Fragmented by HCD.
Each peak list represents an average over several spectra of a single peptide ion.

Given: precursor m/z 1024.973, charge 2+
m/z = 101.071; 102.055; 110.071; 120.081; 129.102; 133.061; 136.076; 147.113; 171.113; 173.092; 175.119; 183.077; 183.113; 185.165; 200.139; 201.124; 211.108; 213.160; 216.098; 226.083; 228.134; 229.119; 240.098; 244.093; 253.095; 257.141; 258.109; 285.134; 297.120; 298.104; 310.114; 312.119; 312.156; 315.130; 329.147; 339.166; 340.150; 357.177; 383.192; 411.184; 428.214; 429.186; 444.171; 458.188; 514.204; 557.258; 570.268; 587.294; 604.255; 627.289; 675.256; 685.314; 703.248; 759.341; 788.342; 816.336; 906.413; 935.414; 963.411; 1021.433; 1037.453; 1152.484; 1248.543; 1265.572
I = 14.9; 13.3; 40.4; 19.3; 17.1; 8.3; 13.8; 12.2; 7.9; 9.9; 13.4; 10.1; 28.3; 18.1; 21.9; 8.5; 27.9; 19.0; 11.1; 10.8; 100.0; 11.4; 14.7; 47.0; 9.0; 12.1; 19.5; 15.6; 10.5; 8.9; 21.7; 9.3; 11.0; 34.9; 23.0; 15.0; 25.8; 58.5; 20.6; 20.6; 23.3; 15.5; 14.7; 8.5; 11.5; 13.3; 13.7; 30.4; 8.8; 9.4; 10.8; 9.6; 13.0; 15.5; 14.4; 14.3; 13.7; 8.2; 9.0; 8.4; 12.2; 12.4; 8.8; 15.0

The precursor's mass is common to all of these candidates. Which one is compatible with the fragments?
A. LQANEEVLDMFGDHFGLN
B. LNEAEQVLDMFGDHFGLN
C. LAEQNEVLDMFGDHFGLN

Choose B, LNEAEQVLDMFGDHFGLN.

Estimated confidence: 0.99
Fragment assignments:
- 101.071: immonium Q
- 102.055: immonium E
- 110.071: immonium H
- 120.081: immonium F
- 133.061: y(1)
- 171.113: int. GL
- 185.165: int. VL-CO
- 200.139: a(2)
- 211.108: b(2)-NH3
- 213.160: int. VL
- 216.098: int. NE-CO
- 226.083: int. NE-H2O
- 228.134: b(2)
- 229.119: y(2)-NH3
- 240.098: int. EQ-H2O
- 244.093: int. NE
- 253.095: int. DH
- 257.141: int. HF-CO
- 258.109: int. EQ
- 285.134: int. HF
- 297.120: int. NEA-H2O
- 310.114: int. GDH
- 315.130: int. NEA
- 329.147: int. AEQ
- 339.166: b(3)-H2O
- 340.150: b(3)-NH3
- 357.177: b(3)
- 411.184: b(4)-NH3
- 428.214: b(4)
- 444.171: int. NEAE
- 458.188: int. EAEQ
- 557.258: b(5)
- 570.268: y(5)-NH3
- 587.294: y(5)
- 685.314: b(6)
- 759.341: y(7)
- 906.413: y(8)
- 1037.453: y(9)
- 1152.484: y(10)
- 1248.543: y(11)-NH3
- 1265.572: y(11)